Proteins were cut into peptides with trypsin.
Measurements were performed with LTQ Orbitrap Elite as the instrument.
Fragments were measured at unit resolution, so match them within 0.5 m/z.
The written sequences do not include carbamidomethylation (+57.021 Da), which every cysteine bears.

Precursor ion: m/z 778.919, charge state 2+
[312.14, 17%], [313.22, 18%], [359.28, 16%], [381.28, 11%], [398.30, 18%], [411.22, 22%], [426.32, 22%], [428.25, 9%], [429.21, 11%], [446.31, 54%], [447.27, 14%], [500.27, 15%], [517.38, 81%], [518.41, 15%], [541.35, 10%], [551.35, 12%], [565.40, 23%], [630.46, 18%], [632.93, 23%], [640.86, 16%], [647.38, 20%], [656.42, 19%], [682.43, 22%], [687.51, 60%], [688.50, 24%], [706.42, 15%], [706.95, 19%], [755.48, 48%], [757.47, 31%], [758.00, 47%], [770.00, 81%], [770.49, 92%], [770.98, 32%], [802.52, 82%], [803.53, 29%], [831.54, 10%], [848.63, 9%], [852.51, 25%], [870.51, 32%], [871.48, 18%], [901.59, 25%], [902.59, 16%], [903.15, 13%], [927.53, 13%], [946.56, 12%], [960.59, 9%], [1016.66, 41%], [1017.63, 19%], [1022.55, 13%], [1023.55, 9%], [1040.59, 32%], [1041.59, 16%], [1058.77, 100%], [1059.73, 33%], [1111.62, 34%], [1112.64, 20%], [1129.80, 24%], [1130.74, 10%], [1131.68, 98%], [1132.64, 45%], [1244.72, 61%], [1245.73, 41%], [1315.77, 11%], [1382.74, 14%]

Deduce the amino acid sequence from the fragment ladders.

The uncharged mass of the precursor at m/z 778.919 (2+) is 1555.823 Da.

In the y series, reading runs from the C-terminus and begins at water plus a proton (19.018):
y(n) 359.28: +340.26 = a stretch of undetermined residues
y(n) 446.31: +87.03 = S
y(n) 517.38: +71.07 = A
y(n) 630.46: +113.08 = L/I
y(n) 687.51: +57.05 = G
y(n) 802.52: +115.01 = D
y(n) 901.59: +99.07 = V
y(n) 1016.66: +115.07 = D
y(n) 1131.68: +115.02 = D
y(n) 1244.72: +113.04 = L/I
y(n) 1315.77: +71.05 = A
Between the last y ion and the whole peptide (MH+): 241.06 = perhaps K/Q + L/I (order unknown)

Start at 1.007 (a proton) and follow the b series from the N-terminus:
b(n) 313.22: +312.21 = maybe R + R
b(n) 426.32: +113.10 = L/I
b(n) 541.35: +115.03 = D
b(n) 656.42: +115.07 = D
b(n) 755.48: +99.06 = V
b(n) 870.51: +115.03 = D
b(n) 927.53: +57.02 = G
b(n) 1040.59: +113.06 = L/I
b(n) 1111.62: +71.03 = A
b(n) 1382.74: +271.12 = perhaps D + R (order unknown)
Difference between MH+ less water and the last b ion: 156.08 = R

Between the cleavages of b 1382.74 and y 359.28, by the precursor mass: 184.18 = perhaps A + L/I, or P + S (order unknown)

From these steps alone: {241.06}ALDDVDGLAS{184.18}R. L = Leu or Ile.

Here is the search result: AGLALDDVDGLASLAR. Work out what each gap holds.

241.06 Da is AGL, whose residues add up to 241.143.
184.18 Da is LA, whose residues add up to 184.121.
The whole peptide comes to 1555.821 Da, against 1555.823 measured.

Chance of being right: 99%
Annotated peaks: {"1131.68": "y_11", "802.52": "y_8", "770.00": "parent-H2O^2", "517.38": "y_5", "1244.72": "y_12", "687.51": "y_7", "446.31": "y_4", "755.48": "b_8", "1132.64": "y_11 isotope", "1016.66": "y_10", "1245.73": "y_12 isotope", "1111.62": "b_12", "870.51": "b_9", "1040.59": "b_11", "803.53": "y_8 isotope", "852.51": "b_9-H2O", "901.59": "y_9", "688.50": "y_7 isotope", "426.32": "b_5", "1112.64": "b_12 isotope", "1017.63": "y_10 isotope", "656.42": "b_7", "630.46": "y_6", "871.48": "b_9 isotope", "398.30": "a_5", "313.22": "b_4", "359.28": "y_3", "902.59": "y_9 isotope", "1041.59": "b_11 isotope", "518.41": "y_5 isotope", "1382.74": "b_15", "447.27": "y_4 isotope", "927.53": "b_10", "1022.55": "b_11-H2O", "1315.77": "y_13", "541.35": "b_6", "1023.55": "b_11-H2O isotope"}